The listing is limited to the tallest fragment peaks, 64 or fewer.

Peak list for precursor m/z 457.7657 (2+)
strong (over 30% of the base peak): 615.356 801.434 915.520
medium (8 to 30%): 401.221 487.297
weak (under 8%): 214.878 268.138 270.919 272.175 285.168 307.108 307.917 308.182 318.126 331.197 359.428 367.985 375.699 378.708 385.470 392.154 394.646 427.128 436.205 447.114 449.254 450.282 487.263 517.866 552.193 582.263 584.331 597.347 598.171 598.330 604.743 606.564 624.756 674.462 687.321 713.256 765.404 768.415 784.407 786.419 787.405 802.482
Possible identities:
1) IWQRPSK: very strong
Modifications: none
Formula: C42H67N13O10
Monoisotopic mass: 913.5134 Da
Share of listed intensity explained: 62%
Cleavages seen: 5 of 6
Protein match: Endoplasmin (Hsp90b1, P08113)
Position in protein: 342-348
Termini: one end was not made by the enzyme
Residues whose order the peaks leave open: P5-S6
Explained peaks:
m/z 272.18: a2
m/z 285.17: int QR
m/z 308.18: y5++
m/z 331.20: y3
m/z 401.22: y6++
m/z 449.25: precursor-NH3++
m/z 487.30: y4
m/z 584.33: b4
m/z 597.35: y5-H2O
m/z 598.33: y5-NH3
m/z 615.36: y5
m/z 768.42: b6
m/z 784.41: y6-NH3
m/z 801.43: y6

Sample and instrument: In terms of species, the sample is from Mus musculus. The sample: treatment: proximity-dependent biotinylation of Lima1 interactors; extract: anti-biotin antibody enrichment of biotinylated peptides. Cleaved with trypsin. The mass spectrometer used for acquisition was timsTOF Pro. Note that fragments of known charge are reported as if singly charged.